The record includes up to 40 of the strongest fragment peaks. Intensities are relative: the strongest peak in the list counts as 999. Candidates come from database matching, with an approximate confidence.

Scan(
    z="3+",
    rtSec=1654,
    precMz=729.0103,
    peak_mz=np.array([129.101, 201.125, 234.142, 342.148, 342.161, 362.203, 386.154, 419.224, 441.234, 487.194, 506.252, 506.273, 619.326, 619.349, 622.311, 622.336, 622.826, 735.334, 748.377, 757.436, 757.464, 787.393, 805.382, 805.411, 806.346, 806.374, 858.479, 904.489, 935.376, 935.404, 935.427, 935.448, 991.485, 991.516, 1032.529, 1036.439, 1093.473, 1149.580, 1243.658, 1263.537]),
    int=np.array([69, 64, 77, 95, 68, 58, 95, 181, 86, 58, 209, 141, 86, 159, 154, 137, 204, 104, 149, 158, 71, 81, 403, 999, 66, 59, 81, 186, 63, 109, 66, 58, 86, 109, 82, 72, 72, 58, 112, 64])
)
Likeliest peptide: FGHVFM(ox)AETGTSVGEISGQSK
P(correct): 90%
Not ruled out: none
Formula: C94H145N25O33S
Error: -3.0 ppm
Cleavages seen: 15 of 20
Stretches of unproven order: F1-H3, V4-M6, S20-K21
Labelled peaks:
  234.14 y2 +SK
  362.20 y3 +Q
  419.22 y4 +G
  506.25 y5 +S
  619.35 y6 +I
  748.38 y7 +E
  805.41 y8 +G
  904.49 y9 +V
  991.52 y10 +S
  1149.58 y12 +GT
  342.16 b3 +FGH
  735.33 b6 +VFM(ox)
  806.37 b7 +A
  935.40 b8 +E
  1036.44 b9 +T
  1093.47 b10 +G
  129.10 y1-H2O
  787.39 y8-H2O
  1263.54 b12-H2O
  201.13 internal IS

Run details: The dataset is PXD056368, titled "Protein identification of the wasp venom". The sample: organism: Vespa mandarinia; material: venom sac (female wasp); extract: acetone-precipitated protein, SDS-PAGE in-gel tryptic digest. Cleavage enzyme: trypsin. The measurements were made on TripleTOF 5600+.